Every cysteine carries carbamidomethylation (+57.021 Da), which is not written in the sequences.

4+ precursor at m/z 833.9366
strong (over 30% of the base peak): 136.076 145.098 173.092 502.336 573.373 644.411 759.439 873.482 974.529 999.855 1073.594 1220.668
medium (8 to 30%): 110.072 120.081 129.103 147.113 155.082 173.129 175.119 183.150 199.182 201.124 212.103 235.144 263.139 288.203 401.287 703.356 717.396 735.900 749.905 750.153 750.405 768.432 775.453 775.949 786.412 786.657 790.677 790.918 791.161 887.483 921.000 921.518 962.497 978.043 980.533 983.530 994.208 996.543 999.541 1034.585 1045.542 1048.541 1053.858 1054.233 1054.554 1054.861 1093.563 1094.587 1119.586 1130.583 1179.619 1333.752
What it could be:
- TAYGPN[+0.9840]GMNKMVINHLEKLFVTNDAATILR (80%)
- TAYGPNGMN[+0.9840]KMVINHLEKLFVTNDAATILR (15%)
Taxon: Homo sapiens
Measured neutral mass: 3331.717 Da
Assignments (top candidate):
imm. Y	136.076
y9+	974.529
y6+	644.411
y5+	573.373
y8+	873.482
a2+	145.098
y7+	759.439
b2+	173.092
y4+	502.336
y11+	1220.668
y27+++	999.855
y10+	1073.594
y1+	175.119
imm. F	120.081
int VT-CO	173.129
y28++++	790.918
int VT	201.124
imm. H	110.072
y12+	1333.752
y3+	401.287
y27++++	750.153
y27++++ isotope	750.405
y18++	1034.585
y2+	288.203
y17++	978.043
b2-H2O+	155.082

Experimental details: The specimen is from Homo sapiens. The protein sample was treated with trypsin for digestion. Fragmented by HCD.